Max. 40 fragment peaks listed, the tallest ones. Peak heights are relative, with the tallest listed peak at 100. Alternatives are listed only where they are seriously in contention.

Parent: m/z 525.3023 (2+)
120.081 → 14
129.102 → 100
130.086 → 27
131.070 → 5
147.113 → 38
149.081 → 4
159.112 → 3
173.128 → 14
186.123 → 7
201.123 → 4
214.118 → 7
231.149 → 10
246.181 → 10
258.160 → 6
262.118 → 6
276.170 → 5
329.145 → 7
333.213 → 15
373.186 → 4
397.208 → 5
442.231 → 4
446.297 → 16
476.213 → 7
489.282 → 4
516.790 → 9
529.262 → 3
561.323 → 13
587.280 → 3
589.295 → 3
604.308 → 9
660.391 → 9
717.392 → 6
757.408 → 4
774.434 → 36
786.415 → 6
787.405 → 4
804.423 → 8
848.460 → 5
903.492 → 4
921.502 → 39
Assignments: 147.113 y1, 246.181 y2, 333.213 y3, 446.297 y4, 561.323 y5, 660.391 y6, 774.434 y7, 921.502 y8, 276.170 b2, 489.282 b4, 604.308 b5, 717.392 b6, 804.423 b7, 903.492 b8, 129.102 y1-H2O, 130.086 y1-NH3, 757.408 y7-NH3, 258.160 b2-H2O, 373.186 b3-NH3, 587.280 b5-NH3, 786.415 b7-H2O, 787.405 b7-NH3, 516.790 prec-NH3 2+, 173.128 internal LS-CO, 186.123 internal NV-CO, 201.123 internal LS, 214.118 internal NV, 262.118 internal FN, 329.145 internal NVD, 442.231 internal NVDL, 476.213 internal FNVD, 120.081 immonium F
Peptide: KFNVDLSVK - very high, 99%
Molecular formula: C48H80N12O14
Calculated mass: 1048.5917 Da
Intensity explained: 92%
Cleavages seen: 8 of 8
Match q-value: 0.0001
Protein's organism: Marchantia polymorpha
Neutral mass: 1048.590 Da
Order not shown by the fragments: none

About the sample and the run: The biological source of the sample is Marchantia polymorpha. Proteolysis: trypsin. The fragmentation method was HCD, and the measurements were made on Orbitrap Exploris 480.